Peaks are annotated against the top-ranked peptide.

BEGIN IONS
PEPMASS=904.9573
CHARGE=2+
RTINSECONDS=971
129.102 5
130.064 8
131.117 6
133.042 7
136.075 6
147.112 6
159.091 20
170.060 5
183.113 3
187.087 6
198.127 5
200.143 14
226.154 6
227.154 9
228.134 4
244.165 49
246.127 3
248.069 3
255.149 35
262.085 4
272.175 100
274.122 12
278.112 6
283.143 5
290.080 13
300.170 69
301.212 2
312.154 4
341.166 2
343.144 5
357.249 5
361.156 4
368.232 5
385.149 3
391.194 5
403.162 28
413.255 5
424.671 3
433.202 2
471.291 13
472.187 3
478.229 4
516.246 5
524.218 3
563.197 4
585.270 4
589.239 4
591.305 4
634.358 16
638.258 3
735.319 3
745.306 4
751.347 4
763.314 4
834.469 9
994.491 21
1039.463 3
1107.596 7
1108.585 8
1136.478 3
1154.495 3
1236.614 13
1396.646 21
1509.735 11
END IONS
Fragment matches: 272.175 is a2; 300.170 is b2; 244.165 is y2; 403.162 is internal IC[+57.0215]E; 994.491 is y8; 1396.646 is y11; 159.091 is immonium W; 634.358 is y5; 290.080 is internal C[+57.0215]E; 471.291 is y4; 1236.614 is y10; 274.122 is internal IC[+57.0215]; 1509.735 is y12; 834.469 is y7; 1107.596 is y9; 133.042 is immonium C(cam); 226.154 is y2-H2O; 136.075 is immonium Y; 278.112 is internal YN; 147.112 is y1; 391.194 is internal LYN; 413.255 is b3; 343.144 is internal LC[+57.0215]S-H2O; 129.102 is y1-H2O; 357.249 is y3; 516.246 is internal LIC[+57.0215]E; 361.156 is internal LC[+57.0215]S; 478.229 is internal SLYN; 563.197 is internal C[+57.0215]ELC[+57.0215]; 262.085 is internal C[+57.0215]E-CO; 228.134 is internal NL; 246.127 is internal IC[+57.0215]-CO; 524.218 is internal C[+57.0215]SLY; 248.069 is internal C[+57.0215]S
Best hit: WLIC[+57.0215]ELC[+57.0215]SLYNLPK, firm
Modifications: carbamidomethylation on C4 and carbamidomethylation on C7; Calculated monoisotopic mass: 1807.9001 Da; Share of listed intensity explained: 74%; Bond coverage: 11 of 13; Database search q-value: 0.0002; Precursor neutral mass: 1807.900 Da

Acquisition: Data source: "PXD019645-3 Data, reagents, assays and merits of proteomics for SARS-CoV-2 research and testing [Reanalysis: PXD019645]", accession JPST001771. Experimental condition: material: cells. Protease used: trypsin. The experiment used Orbitrap Fusion Lumos as its mass spectrometer.